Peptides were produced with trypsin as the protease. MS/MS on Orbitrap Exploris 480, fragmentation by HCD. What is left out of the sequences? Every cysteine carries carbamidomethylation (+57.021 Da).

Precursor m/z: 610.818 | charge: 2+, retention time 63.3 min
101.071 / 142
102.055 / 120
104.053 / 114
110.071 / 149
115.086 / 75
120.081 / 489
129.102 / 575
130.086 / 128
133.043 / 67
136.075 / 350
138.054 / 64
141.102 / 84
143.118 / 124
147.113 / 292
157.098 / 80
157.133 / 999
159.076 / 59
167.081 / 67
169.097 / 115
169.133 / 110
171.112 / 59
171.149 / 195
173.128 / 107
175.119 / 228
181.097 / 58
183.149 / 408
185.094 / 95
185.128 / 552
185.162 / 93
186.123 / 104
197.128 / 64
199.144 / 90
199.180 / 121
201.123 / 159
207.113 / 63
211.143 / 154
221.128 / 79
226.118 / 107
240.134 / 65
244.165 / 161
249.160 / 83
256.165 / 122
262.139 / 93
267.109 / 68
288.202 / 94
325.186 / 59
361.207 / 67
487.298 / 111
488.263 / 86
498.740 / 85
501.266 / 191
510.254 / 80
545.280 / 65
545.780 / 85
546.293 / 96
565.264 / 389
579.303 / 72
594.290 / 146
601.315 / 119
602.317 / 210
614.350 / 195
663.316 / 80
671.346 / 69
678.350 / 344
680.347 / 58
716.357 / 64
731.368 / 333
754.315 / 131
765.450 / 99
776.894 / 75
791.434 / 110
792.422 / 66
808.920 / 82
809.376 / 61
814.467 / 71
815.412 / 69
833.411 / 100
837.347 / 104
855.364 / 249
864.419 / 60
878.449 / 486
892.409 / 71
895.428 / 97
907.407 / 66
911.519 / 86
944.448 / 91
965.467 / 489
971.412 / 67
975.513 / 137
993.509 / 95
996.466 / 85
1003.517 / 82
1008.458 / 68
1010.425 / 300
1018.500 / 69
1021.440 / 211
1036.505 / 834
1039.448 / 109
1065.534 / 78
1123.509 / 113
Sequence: AIASFEDQLAR - very high
Theoretical neutral mass: 1219.6197 Da
Matched intensity: 29%
Bonds covered: 5 of 10
Measured neutral mass: 1219.621 Da
Marked peaks: {"175.119": "y1", "487.298": "y4", "731.368": "y6", "965.467": "y8", "1036.505": "y9", "185.128": "b2", "256.165": "b3", "1018.500": "y9-H2O", "325.186": "b4-H2O", "157.133": "a2", "101.071": "Q immonium", "102.055": "E immonium", "120.081": "F immonium"}
Another precursor seems to contribute: VVEHECTPSILGM[+15.9949]VDK (3+), giving y1 147.113, b2 199.144, y2 262.139, y3 361.207, y5 565.264, b5 594.290, y6 678.350, b6 754.315, y7 791.434, b7 855.364, y9 975.513, b9 1039.448